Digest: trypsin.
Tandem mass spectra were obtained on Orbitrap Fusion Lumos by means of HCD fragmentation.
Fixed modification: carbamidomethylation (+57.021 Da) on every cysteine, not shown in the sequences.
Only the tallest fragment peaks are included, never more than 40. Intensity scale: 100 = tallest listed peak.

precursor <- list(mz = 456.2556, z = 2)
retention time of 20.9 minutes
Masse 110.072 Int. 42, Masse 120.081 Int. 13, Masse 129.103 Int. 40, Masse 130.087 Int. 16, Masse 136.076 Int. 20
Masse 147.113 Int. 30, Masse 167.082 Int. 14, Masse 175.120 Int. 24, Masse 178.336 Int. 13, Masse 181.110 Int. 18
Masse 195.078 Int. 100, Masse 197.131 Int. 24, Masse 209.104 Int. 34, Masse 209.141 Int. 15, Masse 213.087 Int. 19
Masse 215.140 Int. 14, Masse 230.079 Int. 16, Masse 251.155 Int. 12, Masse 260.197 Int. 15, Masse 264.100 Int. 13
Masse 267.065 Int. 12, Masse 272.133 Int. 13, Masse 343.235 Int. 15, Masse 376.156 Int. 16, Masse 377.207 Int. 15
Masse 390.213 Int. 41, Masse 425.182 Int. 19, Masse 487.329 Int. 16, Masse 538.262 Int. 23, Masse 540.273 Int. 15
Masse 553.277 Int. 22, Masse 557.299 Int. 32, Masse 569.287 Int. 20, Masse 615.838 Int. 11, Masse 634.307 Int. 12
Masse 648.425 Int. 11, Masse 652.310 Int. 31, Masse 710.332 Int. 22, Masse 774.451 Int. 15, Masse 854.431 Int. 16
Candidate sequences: {"HATDLNIK": "high"}
Modifications: none
Molecular formula: C39H66N12O13
Precursor mass error: +10.3 ppm
Bond coverage: 6 of 7
Precursor neutral mass: 910.497 Da
Order taken from the database: T3-D4
Peak identities:
imm(H)	110.072
y1-H2O	129.103
y1-NH3	130.087
y1	147.113
a2	181.110
b2	209.104
y2	260.197
b4	425.182
y4	487.329
b5	538.262
b6-H2O	634.307
b6	652.310
y7	774.451